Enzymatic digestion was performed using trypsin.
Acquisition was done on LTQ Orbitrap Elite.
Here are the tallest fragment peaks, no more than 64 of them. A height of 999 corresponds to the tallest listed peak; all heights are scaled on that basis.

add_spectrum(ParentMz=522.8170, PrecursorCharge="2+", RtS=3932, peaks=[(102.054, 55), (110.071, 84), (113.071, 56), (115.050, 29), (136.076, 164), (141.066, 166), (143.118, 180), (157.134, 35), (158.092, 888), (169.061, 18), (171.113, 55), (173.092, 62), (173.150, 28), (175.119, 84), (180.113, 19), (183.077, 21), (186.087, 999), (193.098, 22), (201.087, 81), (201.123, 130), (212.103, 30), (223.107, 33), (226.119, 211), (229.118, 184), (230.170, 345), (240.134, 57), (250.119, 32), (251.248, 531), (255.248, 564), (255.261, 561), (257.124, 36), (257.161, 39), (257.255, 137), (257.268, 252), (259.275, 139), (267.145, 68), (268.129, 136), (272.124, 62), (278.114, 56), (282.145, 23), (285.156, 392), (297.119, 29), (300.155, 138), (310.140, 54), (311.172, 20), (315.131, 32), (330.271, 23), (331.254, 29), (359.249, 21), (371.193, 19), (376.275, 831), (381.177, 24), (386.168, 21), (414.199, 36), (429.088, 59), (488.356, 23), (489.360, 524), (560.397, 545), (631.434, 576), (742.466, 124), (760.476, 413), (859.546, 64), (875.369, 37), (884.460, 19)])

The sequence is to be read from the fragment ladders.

The precursor sits at m/z 522.8170 with charge 2+, so the neutral mass is 1043.619 Da.

y ladder from the C-terminus, baseline water + proton = 19.018:
y1 376.275: +357.257 = K(+229.16)
y2 489.360: +113.085 = L/I
y3 560.397: +71.037 = A
y4 631.434: +71.037 = A
y5 760.476: +129.042 = E
y6 859.546: +99.070 = V
Final y -> MH+: 185.08 = a gap that fits A + N, or G + Q (order open)

The b ladder begins at 1.007 (a proton) and is read from the N-terminus:
b2 186.087: +185.080 = a gap that fits A + N, or G + Q (order open)
b3 285.156: +99.069 = V
b4 414.199: +129.043 = E

Reading, N- to C-terminus: [185.080]VEAALK(+229.16) (unresolved stretches are given as masses). Each L may be isoleucine.

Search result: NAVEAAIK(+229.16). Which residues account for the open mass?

185.080: NA, 185.080 by calculation
Calculated mass 1043.618 Da; observed 1043.619 Da.

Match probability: 99%
Identified fragments: {"b2": 186.087, "a2": 158.092, "y1": 376.275, "y4": 631.434, "y3": 560.397, "y2": 489.360, "y5": 760.476, "b3": 285.156, "whole tag": 230.170, "internal VE": 229.118, "internal AV-CO": 143.118, "internal AVE": 300.155, "b3-NH3": 268.129, "internal VE-CO": 201.123, "y5-H2O": 742.466, "internal EA": 201.087, "b3-H2O": 267.145, "y6": 859.546, "internal EA-CO": 173.092, "internal EAA": 272.124, "internal AV": 171.113, "Imm-E": 102.054, "a3": 257.161, "b4": 414.199, "internal AVE-H2O": 282.145, "y1-NH3": 359.249, "internal EA-H2O": 183.077, "internal AVEA": 371.193, "b2-NH3": 169.061}